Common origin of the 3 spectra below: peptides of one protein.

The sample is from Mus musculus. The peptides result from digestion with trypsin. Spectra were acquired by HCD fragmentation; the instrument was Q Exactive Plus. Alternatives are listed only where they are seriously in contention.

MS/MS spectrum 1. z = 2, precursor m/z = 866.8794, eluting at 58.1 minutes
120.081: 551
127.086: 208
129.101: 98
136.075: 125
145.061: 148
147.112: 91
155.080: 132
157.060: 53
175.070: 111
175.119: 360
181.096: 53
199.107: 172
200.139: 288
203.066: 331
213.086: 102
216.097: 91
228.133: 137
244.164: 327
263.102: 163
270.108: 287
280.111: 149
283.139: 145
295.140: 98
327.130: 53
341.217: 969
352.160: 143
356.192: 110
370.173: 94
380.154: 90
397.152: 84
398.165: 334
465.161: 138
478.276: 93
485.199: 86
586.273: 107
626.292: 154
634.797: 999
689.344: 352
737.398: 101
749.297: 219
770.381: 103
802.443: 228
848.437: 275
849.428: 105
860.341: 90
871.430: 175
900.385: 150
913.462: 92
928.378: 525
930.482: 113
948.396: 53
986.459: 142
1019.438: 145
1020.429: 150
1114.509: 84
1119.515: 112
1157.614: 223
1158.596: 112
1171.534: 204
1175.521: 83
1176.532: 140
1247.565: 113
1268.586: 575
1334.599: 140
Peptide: SDFDPGQDTYQ[Deamidated]HPPK
Est. probability: 98%
Interpreted peaks: 634.797 [y11++], 341.217 [y3], 1268.586 [y11], 120.081 [imm F], 398.165 [internal DPGQ], 203.066 [b2], 244.164 [y2], 270.108 [internal DPG], 127.086 [internal PG-CO], 1171.534 [y10], 871.430 [y7], 263.102 [internal DF], 283.139 [internal PGQ], 986.459 [y8], 465.161 [b4], 155.080 [internal PG], 136.075 [imm Y], 175.070 [a2], 586.273 [y10++], 770.381 [y6], 213.086 [internal DP], 129.101 [y1-H2O], 478.276 [y4], 147.112 [y1], 1114.509 [y9]

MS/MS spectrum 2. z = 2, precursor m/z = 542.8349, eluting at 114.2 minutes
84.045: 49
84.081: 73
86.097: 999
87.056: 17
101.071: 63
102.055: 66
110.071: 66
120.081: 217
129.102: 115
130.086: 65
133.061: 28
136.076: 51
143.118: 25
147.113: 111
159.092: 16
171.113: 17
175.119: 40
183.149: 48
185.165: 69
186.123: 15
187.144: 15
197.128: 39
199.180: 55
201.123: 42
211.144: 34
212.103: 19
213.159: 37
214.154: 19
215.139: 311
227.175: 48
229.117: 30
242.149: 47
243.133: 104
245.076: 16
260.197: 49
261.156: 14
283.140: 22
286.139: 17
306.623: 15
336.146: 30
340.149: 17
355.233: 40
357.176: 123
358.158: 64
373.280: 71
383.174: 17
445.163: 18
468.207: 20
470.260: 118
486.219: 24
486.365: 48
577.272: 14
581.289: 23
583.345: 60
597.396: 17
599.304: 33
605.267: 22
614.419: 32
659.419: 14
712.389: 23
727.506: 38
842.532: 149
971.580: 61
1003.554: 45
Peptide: LEDLQILIK
Est. probability: 99%
Interpreted peaks: 86.097 [imm L/I], 215.139 [a2], 842.532 [y7], 357.176 [internal DLQ], 470.260 [internal DLQI], 129.102 [y1-H2O], 147.113 [y1], 243.133 [b2], 84.081 [imm K-NH3], 373.280 [y3], 102.055 [imm E], 130.086 [y1-NH3], 358.158 [b3], 101.071 [imm Q], 971.580 [y8], 199.180 [internal IL-CO], 84.045 [imm E-H2O], 260.197 [y2], 486.365 [y4], 227.175 [internal IL], 242.149 [internal LQ], 201.123 [internal DL-CO], 355.233 [internal LQI], 727.506 [y6], 599.304 [b5], 614.419 [y5], 229.117 [internal DL], 486.219 [internal EDLQ], 581.289 [b5-H2O], 712.389 [b6], 214.154 [internal LQ-CO], 597.396 [y5-NH3], 340.149 [b3-H2O], 245.076 [internal ED]

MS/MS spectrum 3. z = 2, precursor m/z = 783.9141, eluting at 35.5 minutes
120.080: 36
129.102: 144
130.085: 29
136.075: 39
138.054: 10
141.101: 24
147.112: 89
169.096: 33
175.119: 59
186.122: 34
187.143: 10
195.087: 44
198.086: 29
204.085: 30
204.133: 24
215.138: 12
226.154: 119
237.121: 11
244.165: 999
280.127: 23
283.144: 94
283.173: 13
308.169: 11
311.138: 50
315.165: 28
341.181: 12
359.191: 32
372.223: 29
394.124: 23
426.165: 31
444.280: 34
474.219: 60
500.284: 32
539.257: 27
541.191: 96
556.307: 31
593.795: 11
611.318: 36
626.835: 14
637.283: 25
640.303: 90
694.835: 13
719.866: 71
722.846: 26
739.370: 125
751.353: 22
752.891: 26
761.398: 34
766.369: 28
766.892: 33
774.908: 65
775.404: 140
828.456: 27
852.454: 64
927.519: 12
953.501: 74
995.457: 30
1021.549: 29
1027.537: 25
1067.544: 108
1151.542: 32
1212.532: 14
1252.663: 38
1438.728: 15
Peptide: KGEK[Carbamidomethyl]NTIVTSYNR
Est. probability: 90%
Interpreted peaks: 775.404 [precursor-NH3++], 739.370 [y6], 1067.544 [y9], 640.303 [y5], 953.501 [y8], 719.866 [y12++], 774.908 [precursor-H2O++], 852.454 [y7], 175.119 [y1], 136.075 [imm Y], 1252.663 [y10], 186.122 [b2], 169.096 [b2-NH3], 500.284 [b4], 315.165 [b3], 828.456 [b7], 539.257 [y4], 1438.728 [y12], 626.835 [y10++], 927.519 [b8]

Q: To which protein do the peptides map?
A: Aconitate hydratase, mitochondrial (Aco2, Q99KI0).

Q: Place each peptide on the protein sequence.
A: KGEKNTIVTSYNR (462-474), SDFDPGQDTYQHPPK (535-549), LEDLQILIK (579-587).

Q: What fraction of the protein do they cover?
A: 37 of 780 residues; coverage 5%.